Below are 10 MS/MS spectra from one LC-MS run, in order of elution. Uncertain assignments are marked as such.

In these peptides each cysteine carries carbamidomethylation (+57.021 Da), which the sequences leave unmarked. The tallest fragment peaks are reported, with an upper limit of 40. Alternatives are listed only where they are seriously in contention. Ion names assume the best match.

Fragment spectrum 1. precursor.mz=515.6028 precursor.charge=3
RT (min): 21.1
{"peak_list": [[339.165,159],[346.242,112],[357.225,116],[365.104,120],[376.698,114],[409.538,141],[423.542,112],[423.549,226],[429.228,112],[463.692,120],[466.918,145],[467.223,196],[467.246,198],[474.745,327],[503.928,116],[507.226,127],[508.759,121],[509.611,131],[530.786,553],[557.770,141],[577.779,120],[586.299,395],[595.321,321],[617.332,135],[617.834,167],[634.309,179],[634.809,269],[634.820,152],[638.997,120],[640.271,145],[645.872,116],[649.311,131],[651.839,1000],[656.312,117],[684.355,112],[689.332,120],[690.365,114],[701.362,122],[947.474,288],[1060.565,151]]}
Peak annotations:
346.242 y3
947.474 y8
1060.565 y9
530.786 y9²⁺
651.839 y11²⁺
586.299 y10-NH3²⁺
339.165 b3-H2O
467.223 b4-H2O
Putative peptide: EINQLDQETQAKK
Reliability: 0.90
Molecular formula: C64H109N19O25; Precursor mass error: +1.5 ppm; Cleavages seen: 4 of 12; Protein match: Glutamate--tRNA ligase (NEF87_001985, A0ABY6HQA7); Protein's organism: Candidatus Lokiarchaeum; Stretches of unproven order: E1-I2, N3-Q4, D6-Q10, A11-K13

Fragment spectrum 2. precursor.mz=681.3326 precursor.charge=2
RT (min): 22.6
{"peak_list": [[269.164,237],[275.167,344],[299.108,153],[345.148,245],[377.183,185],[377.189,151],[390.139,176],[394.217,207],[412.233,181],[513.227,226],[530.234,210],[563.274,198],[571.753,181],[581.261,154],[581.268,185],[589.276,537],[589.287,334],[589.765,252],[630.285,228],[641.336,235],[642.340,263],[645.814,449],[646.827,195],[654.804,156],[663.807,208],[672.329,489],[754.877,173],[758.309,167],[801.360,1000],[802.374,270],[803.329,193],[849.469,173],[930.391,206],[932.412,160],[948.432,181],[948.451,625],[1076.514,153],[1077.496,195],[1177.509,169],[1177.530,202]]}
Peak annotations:
275.167 y2
412.233 y3
641.336 y5
801.360 y6
948.432 y7
1076.514 y8
1177.530 y9
589.276 y9²⁺
645.814 y10²⁺
394.217 y3-H2O
530.234 y8-NH3²⁺
932.412 b8-H2O
672.329 parent-H2O²⁺
377.183 int TQF
390.139 int CQT
Putative peptide: ALTQFCQTHQK
Reliability: 0.99
Molecular formula: C58H92N18O18S; Precursor mass error: -3.8 ppm; Cleavages seen: 8 of 10; Protein match: Histidinol-phosphate aminotransferase (NEF87_004361, A0ABY6HZS0); Protein's organism: Candidatus Lokiarchaeum; Stretches of unproven order: Q7-T8, Q10-K11

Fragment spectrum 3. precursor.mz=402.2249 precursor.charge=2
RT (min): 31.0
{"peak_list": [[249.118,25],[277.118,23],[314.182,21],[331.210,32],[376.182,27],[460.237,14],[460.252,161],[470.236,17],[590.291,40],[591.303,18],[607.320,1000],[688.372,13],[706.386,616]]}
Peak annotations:
331.210 y3
460.252 y4
607.320 y5
706.386 y6
314.182 y3-NH3
590.291 y5-NH3
688.372 y6-H2O
277.118 int FE
Putative peptide: PVFEVGR
Reliability: 0.99
Molecular formula: C37H58N10O10; Precursor mass error: +1.9 ppm; Cleavages seen: 4 of 6; Protein match: 50S ribosomal protein L14e (NEF87_001853, A0ABY6HPX6); Protein's organism: Candidatus Lokiarchaeum; Stretches of unproven order: V5-R7

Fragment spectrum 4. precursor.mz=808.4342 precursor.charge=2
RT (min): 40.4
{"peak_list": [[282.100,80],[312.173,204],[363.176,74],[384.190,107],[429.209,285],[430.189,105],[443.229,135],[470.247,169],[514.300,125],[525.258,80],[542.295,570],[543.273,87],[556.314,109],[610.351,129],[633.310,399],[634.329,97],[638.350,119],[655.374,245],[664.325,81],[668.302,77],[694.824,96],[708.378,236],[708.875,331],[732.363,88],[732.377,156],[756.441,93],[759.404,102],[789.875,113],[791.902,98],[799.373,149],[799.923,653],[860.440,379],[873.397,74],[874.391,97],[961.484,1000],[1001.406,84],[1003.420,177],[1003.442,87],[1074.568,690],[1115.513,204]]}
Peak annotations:
312.173 y2
470.247 y4
633.310 y5
732.377 y6
860.440 y7
961.484 y8
1074.568 y9
708.378 y12²⁺
429.209 b4
542.295 b5
655.374 b6
638.350 b6-NH3
514.300 a5
799.923 parent-NH3²⁺
708.875 y12²⁺ iso1
Putative peptide: VTNNLLTQVYSAHR
Reliability: 0.99
Molecular formula: C70H114N22O22; Precursor mass error: +3.7 ppm; Cleavages seen: 9 of 13; Protein match: FUZ/MON1/HPS1 first Longin domain-containing protein (NEF87_000732, A0ABY6HLR8); Protein's organism: Candidatus Lokiarchaeum; Stretches of unproven order: V1-T2, S11-A12, H13-R14

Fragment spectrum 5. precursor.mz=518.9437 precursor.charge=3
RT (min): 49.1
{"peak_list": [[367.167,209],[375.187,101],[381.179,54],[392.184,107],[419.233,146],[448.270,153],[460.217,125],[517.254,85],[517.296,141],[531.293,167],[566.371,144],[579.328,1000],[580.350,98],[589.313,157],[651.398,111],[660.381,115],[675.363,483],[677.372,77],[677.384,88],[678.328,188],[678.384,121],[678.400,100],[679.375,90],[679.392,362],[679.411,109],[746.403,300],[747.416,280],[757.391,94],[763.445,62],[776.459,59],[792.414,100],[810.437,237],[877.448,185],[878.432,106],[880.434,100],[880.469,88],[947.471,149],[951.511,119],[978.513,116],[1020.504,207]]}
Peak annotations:
517.296 y5
675.363 y7
746.403 y8
877.448 y9
579.328 b5
678.400 b6
880.469 b8
660.381 b6-H2O
792.414 b7-NH3
Putative peptide: HTIVQVMASAVVGDK
Reliability: 0.90
Molecular formula: C67H115N19O21S; Precursor mass error: -9.2 ppm; Cleavages seen: 5 of 14; Protein match: Large ribosomal subunit protein uL18 (rpl18, A0ABY6HXU5); Protein's organism: Candidatus Lokiarchaeum; Stretches of unproven order: H1-Q5, S9-A10, V11-K15

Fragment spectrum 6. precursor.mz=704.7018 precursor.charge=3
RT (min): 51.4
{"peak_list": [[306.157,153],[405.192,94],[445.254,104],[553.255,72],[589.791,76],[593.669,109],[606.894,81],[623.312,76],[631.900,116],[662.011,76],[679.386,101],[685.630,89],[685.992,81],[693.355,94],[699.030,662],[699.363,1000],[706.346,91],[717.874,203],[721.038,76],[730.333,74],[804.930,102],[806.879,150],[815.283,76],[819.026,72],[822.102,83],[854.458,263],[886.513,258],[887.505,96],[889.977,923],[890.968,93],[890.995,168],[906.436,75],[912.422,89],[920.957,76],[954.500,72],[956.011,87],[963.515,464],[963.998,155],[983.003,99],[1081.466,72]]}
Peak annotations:
886.513 y8
804.930 y14²⁺
854.458 y15²⁺
889.977 y16²⁺
963.515 y17²⁺
405.192 b3
954.500 y17-H2O²⁺
1081.466 b9-NH3
306.157 a2
699.030 parent-NH3³⁺
699.363 parent-NH3³⁺ iso1
Putative peptide: WFAVDHENVKPDMLLLGK
Reliability: 0.90
Molecular formula: C98H150N24O26S; Precursor mass error: -1.8 ppm; Cleavages seen: 5 of 17; Protein match: ornithine aminotransferase (NEF87_004673, A0ABY6HXY3); Protein's organism: Candidatus Lokiarchaeum; Stretches of unproven order: D5-K10, P11-K18

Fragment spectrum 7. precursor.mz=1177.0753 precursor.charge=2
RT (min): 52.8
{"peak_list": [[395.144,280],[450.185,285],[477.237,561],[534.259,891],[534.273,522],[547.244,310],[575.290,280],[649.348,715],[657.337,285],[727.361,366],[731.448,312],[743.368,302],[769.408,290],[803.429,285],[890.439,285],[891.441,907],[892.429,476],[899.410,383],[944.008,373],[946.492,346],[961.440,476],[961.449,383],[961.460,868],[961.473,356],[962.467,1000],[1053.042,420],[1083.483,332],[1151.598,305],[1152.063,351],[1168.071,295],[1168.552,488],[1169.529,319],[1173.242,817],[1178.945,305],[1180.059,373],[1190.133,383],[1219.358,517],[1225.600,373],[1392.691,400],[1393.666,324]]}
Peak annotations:
477.237 y4
534.259 y5
946.492 y9
1392.691 y13
890.439 b8
961.460 b9
575.290 y11-NH3²⁺
1169.529 b11-H2O
1168.071 parent-H2O²⁺
1168.552 parent-NH3²⁺
962.467 b9 iso1
Putative peptide: YAEANDLLAPEGYGELIGSSQR
Reliability: 0.60

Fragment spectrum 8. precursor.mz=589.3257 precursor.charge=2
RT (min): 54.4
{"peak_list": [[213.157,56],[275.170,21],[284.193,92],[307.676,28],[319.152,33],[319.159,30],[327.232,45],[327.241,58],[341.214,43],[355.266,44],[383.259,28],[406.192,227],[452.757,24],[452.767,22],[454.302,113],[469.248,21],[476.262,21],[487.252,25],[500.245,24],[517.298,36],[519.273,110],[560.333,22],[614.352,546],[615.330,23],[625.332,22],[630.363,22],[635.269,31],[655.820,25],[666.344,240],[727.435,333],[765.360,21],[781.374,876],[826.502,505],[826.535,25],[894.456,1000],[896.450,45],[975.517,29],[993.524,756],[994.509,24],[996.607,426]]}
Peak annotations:
319.159 y3
406.192 y4
519.273 y5
666.344 y6
781.374 y7
894.456 y8
993.524 y9
284.193 b3
975.517 y9-H2O
213.157 int LV
Putative peptide: ALVLDFISGDK
Reliability: 0.99
Molecular formula: C54H88N12O17; Precursor mass error: -1.9 ppm; Cleavages seen: 7 of 10; Protein match: Ferredoxin-type protein NapF (NEF87_004056, A0ABY6HW74); Protein's organism: Candidatus Lokiarchaeum; Stretches of unproven order: A1-L2, G9-K11

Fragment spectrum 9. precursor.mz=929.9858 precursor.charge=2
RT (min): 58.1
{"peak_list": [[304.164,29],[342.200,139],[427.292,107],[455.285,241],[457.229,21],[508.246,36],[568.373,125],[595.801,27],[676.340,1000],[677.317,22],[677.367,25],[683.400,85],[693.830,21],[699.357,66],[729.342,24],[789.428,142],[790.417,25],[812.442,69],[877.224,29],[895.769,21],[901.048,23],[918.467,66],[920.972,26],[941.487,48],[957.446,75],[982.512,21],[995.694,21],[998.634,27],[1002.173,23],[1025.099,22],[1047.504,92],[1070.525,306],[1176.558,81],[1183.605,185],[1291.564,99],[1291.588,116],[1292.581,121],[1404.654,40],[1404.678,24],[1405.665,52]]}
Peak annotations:
304.164 y2
508.246 y4
676.340 y6
789.428 y7
918.467 y8
1047.504 y9
1176.558 y10
1291.588 y11
1404.654 y12
342.200 b3
455.285 b4
568.373 b5
683.400 b6
812.442 b7
941.487 b8
1070.525 b9
1183.605 b10
693.830 y12-H2O²⁺
427.292 a4
920.972 parent-H2O²⁺
457.229 int DILD
1292.581 y11 iso1
1405.665 y12 iso1
Putative peptide: IIDILDEEEIPAGFER
Reliability: 0.90
Molecular formula: C83H131N19O29; Precursor mass error: +11.3 ppm; Cleavages seen: 10 of 15; Protein match: Gelsolin-like domain-containing protein (NEF87_004184, A0ABY6HZA3); Protein's organism: Candidatus Lokiarchaeum; Stretches of unproven order: I1-D3, P11-A12, G13-F14, E15-R16

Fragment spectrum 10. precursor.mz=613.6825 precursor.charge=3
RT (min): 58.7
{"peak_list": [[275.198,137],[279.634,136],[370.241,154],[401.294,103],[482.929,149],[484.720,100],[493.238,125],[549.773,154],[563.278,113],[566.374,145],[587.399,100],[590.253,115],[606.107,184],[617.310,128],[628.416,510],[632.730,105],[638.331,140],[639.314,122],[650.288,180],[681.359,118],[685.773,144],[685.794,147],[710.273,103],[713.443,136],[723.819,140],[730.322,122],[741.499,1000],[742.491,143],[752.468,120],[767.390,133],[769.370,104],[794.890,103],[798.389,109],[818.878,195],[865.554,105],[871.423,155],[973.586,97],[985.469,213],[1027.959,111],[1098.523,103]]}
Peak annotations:
401.294 y3
628.416 y5
741.499 y6
370.241 b3
871.423 b7
985.469 b8
493.238 b8²⁺
1098.523 b9
549.773 b9²⁺
484.720 b8-NH3²⁺
Putative peptide: KIQEEENNILNIILR
Reliability: 0.90
Molecular formula: C80H139N23O26; Precursor mass error: -0.3 ppm; Cleavages seen: 6 of 14; Protein match: Uncharacterized protein (NEF87_004387, A0ABY6HZ00); Protein's organism: Candidatus Lokiarchaeum; Stretches of unproven order: K1-Q3, E4-N7, N11-I12, I13-R15

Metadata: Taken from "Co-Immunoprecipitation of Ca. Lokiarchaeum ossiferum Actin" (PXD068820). The origin of the sample is Candidatus Lokiarchaeum ossiferum. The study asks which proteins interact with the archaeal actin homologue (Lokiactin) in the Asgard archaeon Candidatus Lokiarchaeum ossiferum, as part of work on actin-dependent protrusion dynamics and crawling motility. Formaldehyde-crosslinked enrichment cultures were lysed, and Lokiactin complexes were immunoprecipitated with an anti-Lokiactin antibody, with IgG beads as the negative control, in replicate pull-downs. Sample details: material: formaldehyde-crosslinked cell lysate; treatment: anti-Lokiactin antibody pull-down; extract: immunoprecipitation, on-bead digest. The proteins underwent trypsin digestion. Mass spectrometer: timsTOF HT.